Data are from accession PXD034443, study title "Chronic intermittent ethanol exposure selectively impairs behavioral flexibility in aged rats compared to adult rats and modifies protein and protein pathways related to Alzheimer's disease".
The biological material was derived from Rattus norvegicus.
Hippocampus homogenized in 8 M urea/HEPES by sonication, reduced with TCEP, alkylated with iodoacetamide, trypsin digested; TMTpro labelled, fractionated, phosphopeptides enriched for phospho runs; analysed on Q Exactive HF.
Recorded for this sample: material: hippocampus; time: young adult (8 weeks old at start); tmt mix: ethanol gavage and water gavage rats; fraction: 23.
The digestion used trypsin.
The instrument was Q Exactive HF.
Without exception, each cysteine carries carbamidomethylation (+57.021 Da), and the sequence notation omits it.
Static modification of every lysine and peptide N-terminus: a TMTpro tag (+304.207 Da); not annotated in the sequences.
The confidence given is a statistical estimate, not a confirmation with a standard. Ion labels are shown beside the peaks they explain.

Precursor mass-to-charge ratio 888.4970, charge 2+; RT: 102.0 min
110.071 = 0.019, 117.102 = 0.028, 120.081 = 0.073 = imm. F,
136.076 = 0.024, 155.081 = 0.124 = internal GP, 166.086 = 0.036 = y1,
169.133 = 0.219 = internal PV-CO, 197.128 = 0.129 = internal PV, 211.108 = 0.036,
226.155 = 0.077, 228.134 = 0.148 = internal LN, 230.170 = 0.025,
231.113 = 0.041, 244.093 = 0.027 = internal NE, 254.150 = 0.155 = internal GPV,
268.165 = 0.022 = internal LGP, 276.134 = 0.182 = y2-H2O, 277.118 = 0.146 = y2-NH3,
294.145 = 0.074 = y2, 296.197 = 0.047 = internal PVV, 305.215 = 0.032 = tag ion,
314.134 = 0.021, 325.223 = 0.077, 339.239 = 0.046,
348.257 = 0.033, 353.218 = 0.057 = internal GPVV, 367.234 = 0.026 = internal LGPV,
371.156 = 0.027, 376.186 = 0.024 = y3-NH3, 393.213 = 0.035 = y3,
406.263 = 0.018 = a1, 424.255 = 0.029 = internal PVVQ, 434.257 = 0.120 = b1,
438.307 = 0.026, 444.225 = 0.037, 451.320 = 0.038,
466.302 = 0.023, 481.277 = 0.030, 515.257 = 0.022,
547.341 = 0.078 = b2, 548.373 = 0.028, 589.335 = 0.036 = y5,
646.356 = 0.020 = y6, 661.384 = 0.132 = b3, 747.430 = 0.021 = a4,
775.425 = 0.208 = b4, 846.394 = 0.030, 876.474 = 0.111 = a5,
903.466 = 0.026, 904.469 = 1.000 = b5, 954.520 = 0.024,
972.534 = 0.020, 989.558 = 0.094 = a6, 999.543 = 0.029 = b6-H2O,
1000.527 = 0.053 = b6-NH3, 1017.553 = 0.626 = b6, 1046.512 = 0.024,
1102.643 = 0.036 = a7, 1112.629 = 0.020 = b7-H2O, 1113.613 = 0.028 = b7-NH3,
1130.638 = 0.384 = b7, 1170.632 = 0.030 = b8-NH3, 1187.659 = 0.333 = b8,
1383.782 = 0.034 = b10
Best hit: ELNNEILGPVVQF, high, 99%
Mods: only the fixed ones
Calculated mass: 1774.9790 Da
Cleavages seen: 11 of 12
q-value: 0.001
Protein match: Neuroligin-2 (Nlgn2, Q62888)
Species: Rattus norvegicus
Measured neutral mass: 1774.979 Da
Stretches of unproven order: P9-V10